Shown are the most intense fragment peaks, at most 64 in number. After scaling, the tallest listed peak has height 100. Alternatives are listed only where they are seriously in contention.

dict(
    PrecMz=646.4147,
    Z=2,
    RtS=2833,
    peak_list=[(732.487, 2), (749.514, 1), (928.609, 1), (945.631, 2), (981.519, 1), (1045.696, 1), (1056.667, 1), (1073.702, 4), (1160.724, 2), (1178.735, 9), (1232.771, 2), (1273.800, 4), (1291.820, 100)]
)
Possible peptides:
* RPRLLLPVQSL | 90%
Chemical formula: C59H106N18O14; Precursor mass error: +1.0 ppm; Backbone bonds with an ion: 4 of 10; Protein: Sideroflexin-5 (SFXN5, Q8TD22); Location: 283-293; Protein's organism: Homo sapiens; Precursor neutral mass: 1290.815 Da; Order taken from the database: R1-L6, P7-V8
Peak annotations: 1291.820 is precursor | 1073.702 is b9 | 1160.724 is b10 | 945.631 is b8 | 732.487 is b6-NH3 | 928.609 is b8-NH3 | 1056.667 is b9-NH3 | 1045.696 is a9 | 749.514 is b6

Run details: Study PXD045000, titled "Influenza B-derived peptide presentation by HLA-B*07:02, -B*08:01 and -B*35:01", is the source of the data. Source species: Homo sapiens. Sample details: strain: C1R.B*07:02; material: B-lymphoblastoid cells; genotype: transfected with HLA-B*07:02; treatment: uninfected; extract: HLA class I peptides immunopurified with W6/32 antibody; fraction: pool 9. Take into account that no protease digestion was applied to these peptides. Acquired on Q Exactive.